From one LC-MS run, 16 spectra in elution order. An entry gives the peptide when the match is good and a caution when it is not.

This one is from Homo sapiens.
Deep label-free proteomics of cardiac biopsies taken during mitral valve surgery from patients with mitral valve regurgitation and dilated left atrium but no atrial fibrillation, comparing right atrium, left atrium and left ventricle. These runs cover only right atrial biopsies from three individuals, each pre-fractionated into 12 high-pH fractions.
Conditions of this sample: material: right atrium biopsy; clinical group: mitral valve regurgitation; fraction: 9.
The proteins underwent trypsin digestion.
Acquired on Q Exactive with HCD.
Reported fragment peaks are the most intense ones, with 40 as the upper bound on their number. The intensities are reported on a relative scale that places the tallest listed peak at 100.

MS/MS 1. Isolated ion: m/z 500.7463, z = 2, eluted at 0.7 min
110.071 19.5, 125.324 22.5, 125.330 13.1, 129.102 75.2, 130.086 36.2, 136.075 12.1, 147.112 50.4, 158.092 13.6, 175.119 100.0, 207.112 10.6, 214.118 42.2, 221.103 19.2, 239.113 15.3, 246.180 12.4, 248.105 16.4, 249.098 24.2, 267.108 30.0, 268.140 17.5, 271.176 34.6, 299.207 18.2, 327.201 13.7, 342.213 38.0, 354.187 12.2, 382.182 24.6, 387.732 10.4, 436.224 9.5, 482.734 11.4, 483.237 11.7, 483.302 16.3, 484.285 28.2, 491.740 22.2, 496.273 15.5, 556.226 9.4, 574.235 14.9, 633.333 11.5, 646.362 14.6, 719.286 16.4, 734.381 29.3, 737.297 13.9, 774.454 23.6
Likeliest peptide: EHTHSYVK, probability 99%
Modified residues: none
Formula: C44H65N13O14
Calculated monoisotopic mass: 999.4774 Da
Error: +0.7 ppm
Protein match: Nostrin (NOSTRIN, Q8IVI9)
Measured neutral mass: 999.478 Da
What each peak is: 129.102 = y1-H2O | 147.112 = y1 | 130.086 = y1-NH3 | 267.108 = b2 | 734.381 = y6 | 249.098 = b2-H2O | 491.740 = precursor-H2O 2+ | 110.071 = imm. H | 496.273 = y4 | 239.113 = a2 | 574.235 = b5-H2O | 737.297 = b6-H2O | 246.180 = y2 | 136.075 = imm. Y | 633.333 = y5 | 436.224 = y7 2+

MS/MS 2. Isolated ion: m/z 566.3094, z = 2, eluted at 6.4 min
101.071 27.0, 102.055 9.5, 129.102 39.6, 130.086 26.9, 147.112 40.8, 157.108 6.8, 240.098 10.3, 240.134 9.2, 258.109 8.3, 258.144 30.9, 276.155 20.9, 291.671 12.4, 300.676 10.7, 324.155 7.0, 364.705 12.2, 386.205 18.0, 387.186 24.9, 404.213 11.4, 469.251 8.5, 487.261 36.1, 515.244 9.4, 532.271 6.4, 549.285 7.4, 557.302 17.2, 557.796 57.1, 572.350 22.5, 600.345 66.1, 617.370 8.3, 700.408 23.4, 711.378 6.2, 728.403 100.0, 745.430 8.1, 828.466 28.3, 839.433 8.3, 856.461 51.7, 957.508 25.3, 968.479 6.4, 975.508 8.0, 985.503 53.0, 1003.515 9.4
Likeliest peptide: RSAATLQQEK, probability 99%
Modified residues: none
Formula: C46H82N16O17
Calculated monoisotopic mass: 1130.6044 Da
Error: -0.1 ppm
Protein match: Fibulin-1 (FBLN1, P23142)
Measured neutral mass: 1130.604 Da
What each peak is: 728.403 = b7 | 600.345 = b6 | 557.796 = precursor-NH3 2+ | 985.503 = b9 | 856.461 = b8 | 147.112 = y1 | 129.102 = y1-H2O | 487.261 = b5 | 258.144 = y2-H2O | 828.466 = a8 | 101.071 = imm. Q | 130.086 = y1-NH3 | 957.508 = a9 | 387.186 = y3-NH3 | 700.408 = a7 | 572.350 = a6 | 276.155 = y2 | 386.205 = y3-H2O | 557.302 = precursor-H2O 2+ | 291.671 = b6-H2O 2+ | 364.705 = b7 2+ | 404.213 = y3 | 300.676 = b6 2+ | 240.098 = internal-QE-H2O | 102.055 = imm. E | 515.244 = y4-NH3 | 469.251 = b5-H2O | 258.109 = internal-QE | 839.433 = b8-NH3 | 975.508 = y9 | 968.479 = b9-NH3 | 532.271 = y4 | 711.378 = b7-NH3

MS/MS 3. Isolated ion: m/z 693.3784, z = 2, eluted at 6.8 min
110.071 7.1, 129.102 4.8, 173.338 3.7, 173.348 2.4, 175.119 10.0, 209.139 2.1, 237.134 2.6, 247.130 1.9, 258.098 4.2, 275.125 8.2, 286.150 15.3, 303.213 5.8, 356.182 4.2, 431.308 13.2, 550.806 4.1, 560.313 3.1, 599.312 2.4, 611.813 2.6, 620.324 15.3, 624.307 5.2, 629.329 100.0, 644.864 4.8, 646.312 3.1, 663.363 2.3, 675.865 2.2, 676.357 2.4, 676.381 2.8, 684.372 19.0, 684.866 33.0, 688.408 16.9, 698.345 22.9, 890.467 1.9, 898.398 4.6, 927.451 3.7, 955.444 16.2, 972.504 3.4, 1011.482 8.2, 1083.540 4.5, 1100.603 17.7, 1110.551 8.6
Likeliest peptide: (+42.01)-SRPLSDQEKRK, probability 99%
Modified residues: acetylation on the N-terminus
Formula: C57H100N20O20
Calculated monoisotopic mass: 1384.7423 Da
Error: -0.0 ppm
Measured neutral mass: 1384.742 Da
What each peak is: 684.866 = precursor-NH3 2+ | 698.345 = b6 | 684.372 = precursor-H2O 2+ | 1100.603 = y9 | 688.408 = y5 | 955.444 = b8 | 620.324 = b10 2+ | 286.150 = b2 | 431.308 = y3 | 303.213 = y2 | 129.102 = y1-H2O | 1083.540 = b9 | 550.806 = y9 2+ | 927.451 = a8 | 611.813 = b10-NH3 2+ | 890.467 = y7

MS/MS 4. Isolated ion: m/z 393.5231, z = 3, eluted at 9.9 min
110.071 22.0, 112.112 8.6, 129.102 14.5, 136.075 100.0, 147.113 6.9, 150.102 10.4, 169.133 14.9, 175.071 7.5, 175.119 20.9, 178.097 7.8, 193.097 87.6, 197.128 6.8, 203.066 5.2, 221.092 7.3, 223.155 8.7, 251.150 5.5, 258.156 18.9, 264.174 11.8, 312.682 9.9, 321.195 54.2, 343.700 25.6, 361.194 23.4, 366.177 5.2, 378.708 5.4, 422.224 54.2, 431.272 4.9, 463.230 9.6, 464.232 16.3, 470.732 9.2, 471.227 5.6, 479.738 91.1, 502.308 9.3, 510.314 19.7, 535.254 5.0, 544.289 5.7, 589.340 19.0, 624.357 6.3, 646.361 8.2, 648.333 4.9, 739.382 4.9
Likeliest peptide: GYDSDNPRVR, probability 99%
Modified residues: none
Formula: C48H75N17O18
Calculated monoisotopic mass: 1177.5476 Da
Error: -0.1 ppm
Protein match: Methylmalonyl-CoA mutase, mitochondrial (MMUT, P22033)
Measured neutral mass: 1177.547 Da
What each peak is: 136.075 = imm. Y | 479.738 = y8 2+ | 193.097 = a2 | 422.224 = y7 2+ | 321.195 = y5 2+ | 175.119 = y1 | 510.314 = y4-NH3 | 264.174 = y4 2+ | 312.682 = y5-NH3 2+ | 470.732 = y8-H2O 2+ | 175.071 = internal-DS-CO | 221.092 = b2 | 624.357 = y5-NH3 | 471.227 = y8-NH3 2+ | 378.708 = y6 2+ | 203.066 = internal-DS | 739.382 = y6-NH3

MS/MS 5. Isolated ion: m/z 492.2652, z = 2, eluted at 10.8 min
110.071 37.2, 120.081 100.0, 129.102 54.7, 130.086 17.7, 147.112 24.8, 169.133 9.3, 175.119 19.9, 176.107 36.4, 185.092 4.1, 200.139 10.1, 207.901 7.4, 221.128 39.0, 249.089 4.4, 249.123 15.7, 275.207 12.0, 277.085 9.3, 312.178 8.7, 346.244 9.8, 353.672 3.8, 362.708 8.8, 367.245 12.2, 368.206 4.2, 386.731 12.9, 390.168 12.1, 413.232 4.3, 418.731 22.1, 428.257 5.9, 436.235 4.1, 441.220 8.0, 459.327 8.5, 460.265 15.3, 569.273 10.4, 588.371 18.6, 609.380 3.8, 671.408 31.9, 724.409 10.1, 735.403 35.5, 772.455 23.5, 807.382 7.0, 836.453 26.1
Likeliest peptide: FTM(+15.99)ELAKK, probability 99%
Modified residues: oxidation on M3
Formula: C44H74N10O13S
Calculated monoisotopic mass: 982.5158 Da
Error: +0.1 ppm
Measured neutral mass: 982.516 Da
What each peak is: 120.081 = imm. F | 129.102 = y1-H2O | 221.128 = a2 | 735.403 = y6 | 671.408 = y6-CH4SO | 836.453 = y7 | 147.112 = y1 | 772.455 = y7-CH4SO | 418.731 = y7 2+ | 588.371 = y5 | 130.086 = y1-NH3 | 249.123 = b2 | 460.265 = precursor-CH4SO 2+ | 386.731 = y7-CH4SO 2+ | 390.168 = internal-M(+15.99)EL | 275.207 = y2 | 200.139 = internal-AK | 346.244 = y3 | 277.085 = internal-M(+15.99)E | 459.327 = y4 | 249.089 = internal-TM(+15.99) | 368.206 = y6 2+

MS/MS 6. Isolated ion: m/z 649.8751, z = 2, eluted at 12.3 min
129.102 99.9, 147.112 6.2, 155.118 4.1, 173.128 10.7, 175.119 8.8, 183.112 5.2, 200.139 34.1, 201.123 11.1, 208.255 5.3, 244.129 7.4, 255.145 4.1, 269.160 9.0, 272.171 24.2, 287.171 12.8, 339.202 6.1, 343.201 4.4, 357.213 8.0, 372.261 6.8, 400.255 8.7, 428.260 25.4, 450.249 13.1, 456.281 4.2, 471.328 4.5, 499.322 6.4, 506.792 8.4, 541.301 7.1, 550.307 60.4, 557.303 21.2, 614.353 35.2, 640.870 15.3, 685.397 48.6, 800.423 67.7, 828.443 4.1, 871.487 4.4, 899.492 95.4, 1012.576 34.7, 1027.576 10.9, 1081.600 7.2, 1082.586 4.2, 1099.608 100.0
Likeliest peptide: AKSIVDKEGVPR, probability 99%
Modified residues: none
Formula: C56H99N17O18
Calculated monoisotopic mass: 1297.7354 Da
Error: +0.2 ppm
Measured neutral mass: 1297.736 Da
What each peak is: 1099.608 = y10 | 899.492 = y8 | 800.423 = y7 | 550.307 = y10 2+ | 685.397 = y6 | 614.353 = b6 | 1012.576 = y9 | 200.139 = b2 | 428.260 = y4 | 272.171 = y2 | 557.303 = y5 | 640.870 = precursor-H2O 2+ | 450.249 = y8 2+ | 287.171 = b3 | 201.123 = internal-SI | 1027.576 = b10 | 173.128 = internal-SI-CO | 269.160 = b3-H2O | 175.119 = y1 | 400.255 = b4 | 506.792 = y9 2+ | 244.129 = internal-DK | 1081.600 = y10-H2O | 541.301 = y10-H2O 2+ | 372.261 = a4 | 499.322 = b5 | 183.112 = b2-NH3 | 471.328 = a5 | 343.201 = y6 2+ | 871.487 = b8 | 456.281 = internal-IVDK | 1082.586 = y10-NH3 | 255.145 = y2-NH3

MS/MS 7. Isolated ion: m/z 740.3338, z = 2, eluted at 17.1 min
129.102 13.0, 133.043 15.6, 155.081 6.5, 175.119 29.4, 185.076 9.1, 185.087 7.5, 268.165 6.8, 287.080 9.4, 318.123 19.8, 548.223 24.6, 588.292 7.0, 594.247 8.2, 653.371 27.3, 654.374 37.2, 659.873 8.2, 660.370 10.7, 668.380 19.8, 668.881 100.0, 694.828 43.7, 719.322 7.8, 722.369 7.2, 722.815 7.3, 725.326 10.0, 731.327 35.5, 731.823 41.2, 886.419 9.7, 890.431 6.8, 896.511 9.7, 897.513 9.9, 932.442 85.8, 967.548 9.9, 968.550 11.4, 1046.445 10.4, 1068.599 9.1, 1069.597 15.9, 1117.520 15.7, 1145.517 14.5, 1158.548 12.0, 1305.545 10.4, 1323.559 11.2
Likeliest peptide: GSC(+57.02)SRPQLC(+57.02)VC(+57.02)R, probability 99%
Modified residues: carbamidomethylation on C3, carbamidomethylation on C9 and carbamidomethylation on C11
Formula: C56H98N22O19S3
Calculated monoisotopic mass: 1478.6541 Da
Error: -0.7 ppm
Protein match: Latent-transforming growth factor beta-binding protein 2 (LTBP2, Q14767)
Measured neutral mass: 1478.653 Da
What each peak is: 932.442 = y7 | 731.823 = precursor-NH3 2+ | 731.327 = precursor-H2O 2+ | 175.119 = y1 | 548.223 = b5 | 318.123 = y2-NH3 | 1117.520 = a10 | 133.043 = imm. C(cam) | 1145.517 = b10 | 1158.548 = y9-NH3 | 1305.545 = b11 | 1046.445 = b9 | 886.419 = b8 | 287.080 = b3-H2O | 594.247 = y4 | 588.292 = y9 2+

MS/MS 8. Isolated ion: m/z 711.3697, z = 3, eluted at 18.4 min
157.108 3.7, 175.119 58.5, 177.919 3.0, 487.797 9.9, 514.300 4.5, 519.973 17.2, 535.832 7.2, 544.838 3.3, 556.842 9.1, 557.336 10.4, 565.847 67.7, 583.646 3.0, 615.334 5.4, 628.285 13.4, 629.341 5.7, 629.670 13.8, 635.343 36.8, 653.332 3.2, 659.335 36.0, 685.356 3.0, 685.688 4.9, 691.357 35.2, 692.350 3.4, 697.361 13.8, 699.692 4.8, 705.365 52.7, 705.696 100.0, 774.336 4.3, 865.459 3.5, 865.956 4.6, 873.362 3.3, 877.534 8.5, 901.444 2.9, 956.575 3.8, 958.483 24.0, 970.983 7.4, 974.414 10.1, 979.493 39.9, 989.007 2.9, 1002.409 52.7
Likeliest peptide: (+42.01)-ADGSSDAAREPRPAPAPIRR, probability 90%
Modified residues: acetylation on the N-terminus
Formula: C88H146N32O30
Calculated monoisotopic mass: 2131.0883 Da
Error: -0.5 ppm
Protein match: Troponin I, cardiac muscle (TNNI3, P19429)
Measured neutral mass: 2131.087 Da
What each peak is: 705.696 = precursor-NH3 3+ | 565.847 = y10 2+ | 175.119 = y1 | 705.365 = precursor-H2O 3+ | 1002.409 = b10 | 979.493 = b19 2+ | 635.343 = y18 3+ | 628.285 = b12 2+ | 557.336 = y10-NH3 2+ | 974.414 = a10 | 877.534 = y8 | 970.983 = b19-NH3 2+ | 157.108 = y1-H2O | 873.362 = b9 | 901.444 = b18 2+

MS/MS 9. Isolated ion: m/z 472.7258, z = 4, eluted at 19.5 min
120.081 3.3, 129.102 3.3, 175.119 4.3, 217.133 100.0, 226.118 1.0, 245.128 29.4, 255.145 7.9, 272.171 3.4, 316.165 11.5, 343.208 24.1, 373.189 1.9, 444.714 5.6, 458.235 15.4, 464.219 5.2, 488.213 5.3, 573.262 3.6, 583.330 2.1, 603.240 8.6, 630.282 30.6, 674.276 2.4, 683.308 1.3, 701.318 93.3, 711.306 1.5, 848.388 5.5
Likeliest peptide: DKLDKYAIQQM(+15.99)M(+15.99)EDK, probability 60% / something unlisted, probability 40%
Measured neutral mass: 1886.874 Da
What each peak is: 129.102 = y1-H2O | 226.118 = b2-H2O

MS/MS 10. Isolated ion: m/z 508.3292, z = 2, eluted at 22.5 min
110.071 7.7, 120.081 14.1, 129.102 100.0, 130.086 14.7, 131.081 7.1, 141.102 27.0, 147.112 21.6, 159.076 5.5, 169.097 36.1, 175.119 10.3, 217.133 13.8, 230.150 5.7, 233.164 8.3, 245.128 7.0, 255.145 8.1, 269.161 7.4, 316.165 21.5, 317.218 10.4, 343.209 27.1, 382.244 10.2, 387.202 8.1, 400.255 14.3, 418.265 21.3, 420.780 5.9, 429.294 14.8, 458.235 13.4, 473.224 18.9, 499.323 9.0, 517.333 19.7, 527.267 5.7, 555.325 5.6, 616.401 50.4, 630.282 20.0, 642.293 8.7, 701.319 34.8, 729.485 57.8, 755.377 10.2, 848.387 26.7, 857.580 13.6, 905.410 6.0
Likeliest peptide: GTKLVVTGLK, probability 99%
Modified residues: none
Formula: C46H86N12O13
Calculated monoisotopic mass: 1014.6437 Da
Error: +0.1 ppm
Protein match: Titin (TTN, Q8WZ42)
Measured neutral mass: 1014.644 Da
What each peak is: 129.102 = y1-H2O | 729.485 = y7 | 616.401 = y6 | 147.112 = y1 | 418.265 = y4 | 517.333 = y5 | 429.294 = y8 2+ | 130.086 = y1-NH3 | 400.255 = b4 | 857.580 = y8 | 317.218 = y3 | 382.244 = b4-H2O | 499.323 = b5 | 269.161 = b3-H2O | 131.081 = a2 | 420.780 = y8-NH3 2+ | 159.076 = b2

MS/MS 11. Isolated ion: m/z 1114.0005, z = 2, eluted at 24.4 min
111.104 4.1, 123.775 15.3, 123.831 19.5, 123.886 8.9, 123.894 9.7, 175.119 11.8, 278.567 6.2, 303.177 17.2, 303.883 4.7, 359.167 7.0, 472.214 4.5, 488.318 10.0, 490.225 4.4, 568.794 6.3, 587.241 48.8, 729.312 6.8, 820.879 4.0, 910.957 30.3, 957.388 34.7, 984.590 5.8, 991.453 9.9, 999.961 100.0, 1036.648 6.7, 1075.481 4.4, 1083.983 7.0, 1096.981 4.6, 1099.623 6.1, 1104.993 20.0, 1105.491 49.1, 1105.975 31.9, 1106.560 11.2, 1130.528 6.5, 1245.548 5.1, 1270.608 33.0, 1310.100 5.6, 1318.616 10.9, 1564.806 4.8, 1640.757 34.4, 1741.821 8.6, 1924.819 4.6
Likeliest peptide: (+42.01)-ADSRDPASDQMQHWKEQR, probability 90%
Modified residues: acetylation on the N-terminus
Formula: C91H139N31O33S
Calculated monoisotopic mass: 2225.9872 Da
Error: -0.4 ppm
Protein match: Catalase (CAT, P04040)
Measured neutral mass: 2225.986 Da
What each peak is: 999.961 = y16 2+ | 1105.491 = precursor-NH3 2+ | 587.241 = b5 | 957.388 = b9 | 1640.757 = y13 | 1270.608 = y9 | 1104.993 = precursor-H2O 2+ | 303.177 = y2 | 175.119 = y1 | 991.453 = y16-NH3 2+ | 359.167 = internal-DSR | 1924.819 = b16 | 472.214 = b4 | 820.879 = y13 2+

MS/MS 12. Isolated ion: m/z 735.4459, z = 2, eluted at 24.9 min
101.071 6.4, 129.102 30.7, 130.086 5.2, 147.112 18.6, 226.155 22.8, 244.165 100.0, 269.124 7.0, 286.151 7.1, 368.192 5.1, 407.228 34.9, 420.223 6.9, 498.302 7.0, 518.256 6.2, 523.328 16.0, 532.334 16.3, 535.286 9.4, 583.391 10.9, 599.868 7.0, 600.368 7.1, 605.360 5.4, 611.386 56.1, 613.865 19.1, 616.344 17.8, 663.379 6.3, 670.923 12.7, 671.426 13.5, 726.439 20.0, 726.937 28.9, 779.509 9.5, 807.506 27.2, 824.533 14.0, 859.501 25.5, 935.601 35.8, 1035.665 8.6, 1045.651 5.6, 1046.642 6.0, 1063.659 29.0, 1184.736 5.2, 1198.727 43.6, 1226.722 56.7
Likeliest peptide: ERVLIPVKQYPK, probability 99%
Modified residues: none
Formula: C69H116N18O17
Calculated monoisotopic mass: 1468.8766 Da
Error: +0.5 ppm
Measured neutral mass: 1468.877 Da
What each peak is: 244.165 = y2 | 1226.722 = b10 | 611.386 = b5 | 1198.727 = a10 | 935.601 = b8 | 407.228 = y3 | 129.102 = y1-H2O | 1063.659 = b9 | 726.937 = precursor-NH3 2+ | 807.506 = b7 | 859.501 = y7 | 226.155 = y2-H2O | 726.439 = precursor-H2O 2+ | 613.865 = b10 2+ | 147.112 = y1 | 616.344 = internal-PVKQY | 532.334 = b9 2+ | 523.328 = b9-H2O 2+ | 671.426 = y11 2+ iso1 | 670.923 = y11 2+ | 583.391 = a5 | 779.509 = a7 | 535.286 = y4 | 1035.665 = a9 | 286.151 = b2 | 498.302 = b4 | 269.124 = b2-NH3 | 420.223 = internal-KQY | 101.071 = imm. Q | 663.379 = y5 | 518.256 = y4-NH3 | 1046.642 = b9-NH3 | 1045.651 = b9-H2O | 130.086 = y1-NH3 | 1184.736 = y10 | 368.192 = b3-NH3

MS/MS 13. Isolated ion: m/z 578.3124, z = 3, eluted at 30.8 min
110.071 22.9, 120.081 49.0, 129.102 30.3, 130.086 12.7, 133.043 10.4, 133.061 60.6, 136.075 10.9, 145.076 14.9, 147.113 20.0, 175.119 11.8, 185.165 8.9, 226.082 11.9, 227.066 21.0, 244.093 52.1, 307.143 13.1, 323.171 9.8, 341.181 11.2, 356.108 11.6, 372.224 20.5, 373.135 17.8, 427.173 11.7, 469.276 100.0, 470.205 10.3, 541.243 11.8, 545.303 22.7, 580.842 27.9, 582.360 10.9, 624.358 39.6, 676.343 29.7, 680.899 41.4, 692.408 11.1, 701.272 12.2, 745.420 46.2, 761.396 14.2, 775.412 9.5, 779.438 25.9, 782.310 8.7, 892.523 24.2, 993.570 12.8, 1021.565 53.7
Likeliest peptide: DQELSPREPVLPPQK, probability 99%
Modified residues: none
Formula: C76H125N21O25
Calculated monoisotopic mass: 1731.9155 Da
Error: -0.1 ppm
Protein match: NADH dehydrogenase [ubiquinone] 1 beta subcomplex subunit 6 (NDUFB6, O95139)
Measured neutral mass: 1731.915 Da
What each peak is: 469.276 = y4 | 244.093 = b2 | 745.420 = y13 2+ | 680.899 = y12 2+ | 624.358 = y11 2+ | 129.102 = y1-H2O | 580.842 = y10 2+ | 227.066 = b2-NH3 | 372.224 = y3 | 147.113 = y1 | 373.135 = b3 | 130.086 = y1-NH3 | 226.082 = b2-H2O | 356.108 = b3-NH3 | 692.408 = internal-PREPVL | 582.360 = y5 | 323.171 = internal-PPQ

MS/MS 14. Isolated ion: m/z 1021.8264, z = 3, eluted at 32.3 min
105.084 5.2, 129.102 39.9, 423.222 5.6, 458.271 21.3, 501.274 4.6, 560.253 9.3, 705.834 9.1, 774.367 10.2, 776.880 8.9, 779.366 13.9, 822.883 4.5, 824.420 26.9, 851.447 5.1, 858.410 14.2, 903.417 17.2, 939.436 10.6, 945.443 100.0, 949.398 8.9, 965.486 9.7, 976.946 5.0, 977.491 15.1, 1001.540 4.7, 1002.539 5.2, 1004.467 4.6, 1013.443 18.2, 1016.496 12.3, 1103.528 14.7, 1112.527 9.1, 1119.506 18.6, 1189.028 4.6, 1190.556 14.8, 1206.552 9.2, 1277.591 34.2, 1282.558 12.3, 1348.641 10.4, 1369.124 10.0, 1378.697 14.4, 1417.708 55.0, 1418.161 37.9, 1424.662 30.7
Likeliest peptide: TKPPLDHNASATDYKFSSSIENSDSPVR, probability 90%
Modified residues: none
Formula: C131H203N37O48
Calculated monoisotopic mass: 3062.4581 Da
Error: -0.2 ppm
Protein match: Supervillin (SVIL, O95425)
Measured neutral mass: 3062.457 Da
What each peak is: 945.443 = y26 3+ | 1277.591 = y12 | 1424.662 = y13 | 458.271 = y4 | 903.417 = y8 | 1190.556 = y11 | 1103.528 = y10 | 858.410 = y15 2+ | 1016.496 = y9 | 1348.641 = b13 | 774.367 = y7 | 1369.124 = y25 2+ | 1206.552 = y22 2+ | 776.880 = y14 2+ | 423.222 = internal-PPLD

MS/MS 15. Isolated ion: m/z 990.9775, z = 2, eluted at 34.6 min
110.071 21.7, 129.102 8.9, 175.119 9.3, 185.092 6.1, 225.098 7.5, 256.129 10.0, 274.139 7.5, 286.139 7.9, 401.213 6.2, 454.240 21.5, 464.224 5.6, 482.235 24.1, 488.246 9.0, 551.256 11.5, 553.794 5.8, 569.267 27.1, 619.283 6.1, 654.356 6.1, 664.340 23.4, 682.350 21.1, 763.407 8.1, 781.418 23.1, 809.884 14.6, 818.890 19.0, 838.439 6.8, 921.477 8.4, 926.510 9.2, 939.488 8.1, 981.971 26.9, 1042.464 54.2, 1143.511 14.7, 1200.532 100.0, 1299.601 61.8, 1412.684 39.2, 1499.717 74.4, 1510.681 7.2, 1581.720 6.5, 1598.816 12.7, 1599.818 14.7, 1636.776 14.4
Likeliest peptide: TTAAHSLVGTPYYMSPER, probability 99%
Modified residues: none
Formula: C87H133N23O28S
Calculated monoisotopic mass: 1979.9411 Da
Error: -0.3 ppm
Measured neutral mass: 1979.940 Da
What each peak is: 1200.532 = y10 | 1499.717 = y13 | 1299.601 = y11 | 1042.464 = y8 | 1412.684 = y12 | 569.267 = b6 | 981.971 = precursor-H2O 2+ | 482.235 = b5 | 664.340 = b7-H2O | 781.418 = b8 | 110.071 = imm. H | 454.240 = a5 | 682.350 = b7 | 818.890 = y14 2+ | 1143.511 = y9 | 809.884 = y14-H2O 2+ | 1636.776 = y14 | 551.256 = b6-H2O | 256.129 = b3-H2O | 175.119 = y1 | 488.246 = y4 | 921.477 = b10-H2O | 939.488 = b10 | 763.407 = b8-H2O | 274.139 = b3 | 225.098 = internal-HS | 838.439 = b9 | 401.213 = y3 | 654.356 = a7 | 185.092 = b2-H2O | 619.283 = y5 | 464.224 = b5-H2O

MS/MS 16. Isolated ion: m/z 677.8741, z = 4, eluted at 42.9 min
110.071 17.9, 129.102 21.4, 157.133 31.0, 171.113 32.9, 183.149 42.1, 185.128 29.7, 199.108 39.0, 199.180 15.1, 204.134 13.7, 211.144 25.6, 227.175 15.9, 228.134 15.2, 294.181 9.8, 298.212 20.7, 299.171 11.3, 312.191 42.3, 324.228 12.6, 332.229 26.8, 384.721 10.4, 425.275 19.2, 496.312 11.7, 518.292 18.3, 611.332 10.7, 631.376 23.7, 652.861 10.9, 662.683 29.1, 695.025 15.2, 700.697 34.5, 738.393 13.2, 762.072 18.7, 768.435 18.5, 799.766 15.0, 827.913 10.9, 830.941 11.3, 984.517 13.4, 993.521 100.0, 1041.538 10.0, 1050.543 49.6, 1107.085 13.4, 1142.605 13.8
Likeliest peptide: TPILAINPIDRPGEPENLHIADKGK, probability 99%
Modified residues: none
Formula: C120H198N34O37
Calculated monoisotopic mass: 2707.4657 Da
Error: +0.6 ppm
Protein match: Titin (TTN, Q8WZ42)
Measured neutral mass: 2707.467 Da
What each peak is: 993.521 = y18 2+ | 1050.543 = y19 2+ | 312.191 = b3 | 183.149 = internal-PI-CO | 199.108 = b2 | 700.697 = y19 3+ | 171.113 = a2 | 157.133 = internal-LA-CO | 185.128 = internal-LA | 662.683 = y18 3+ | 332.229 = y3 | 211.144 = internal-PI | 631.376 = y6 | 129.102 = y1-H2O | 298.212 = internal-ILA | 425.275 = b4 | 762.072 = y21 3+ | 768.435 = y7 | 518.292 = y5 | 110.071 = imm. H | 227.175 = internal-IL | 228.134 = internal-IN | 199.180 = internal-IL-CO | 799.766 = y22 3+ | 1142.605 = y21 2+ | 204.134 = y2 | 984.517 = y18-H2O 2+ | 1107.085 = y20 2+ | 738.393 = y20 3+ | 324.228 = internal-PIL | 496.312 = b5 | 830.941 = y15 2+ | 299.171 = internal-AIN | 611.332 = y11 2+ | 384.721 = y7 2+ | 1041.538 = y19-H2O 2+ | 294.181 = b3-H2O